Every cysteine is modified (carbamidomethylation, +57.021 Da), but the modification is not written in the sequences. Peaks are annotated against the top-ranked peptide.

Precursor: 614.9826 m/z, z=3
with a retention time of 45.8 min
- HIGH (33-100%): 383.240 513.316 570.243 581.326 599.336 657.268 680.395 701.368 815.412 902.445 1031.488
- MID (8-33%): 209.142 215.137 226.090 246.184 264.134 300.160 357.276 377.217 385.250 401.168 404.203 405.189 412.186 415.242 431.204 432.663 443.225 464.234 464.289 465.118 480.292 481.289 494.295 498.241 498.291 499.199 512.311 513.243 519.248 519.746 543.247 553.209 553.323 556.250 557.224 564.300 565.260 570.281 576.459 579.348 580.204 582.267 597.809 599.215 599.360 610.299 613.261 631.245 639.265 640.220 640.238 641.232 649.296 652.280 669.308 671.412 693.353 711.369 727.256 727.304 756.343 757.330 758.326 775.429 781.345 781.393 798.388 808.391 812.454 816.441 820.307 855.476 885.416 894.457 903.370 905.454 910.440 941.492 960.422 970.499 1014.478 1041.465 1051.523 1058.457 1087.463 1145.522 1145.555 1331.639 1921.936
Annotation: {"246.18": "y2 +VK", "383.24": "y3 +H", "701.37": "y6 +GNF", "815.41": "y7 +N", "902.45": "y8 +S", "1031.49": "y9 +E", "1145.52": "y10 +N", "1331.64": "y12 +SV", "300.16": "b3 +TPT", "512.31": "b5 +IV", "599.34": "b6 +S", "812.45": "b8 +VN", "941.49": "b9 +E", "798.39": "y7-NH3", "885.42": "y8-NH3", "1014.48": "y9-NH3", "494.30": "b5-H2O", "581.33": "b6-H2O", "680.40": "b7-H2O", "498.24": "int(NFHV)", "498.29": "int(PTIVS)"}
Possible peptides:
  TPTIVSVNESNGNFHVK, very high
Mods: none | Precursor error: -0.7 ppm | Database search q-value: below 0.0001 | Observed mass: 1841.926 Da | Stretches of unproven order: T1-T3, I4-V5, G12-F14, V16-K17

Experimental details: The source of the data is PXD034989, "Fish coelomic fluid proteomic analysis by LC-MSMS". The protease here was trypsin. These spectra were measured on timsTOF Pro.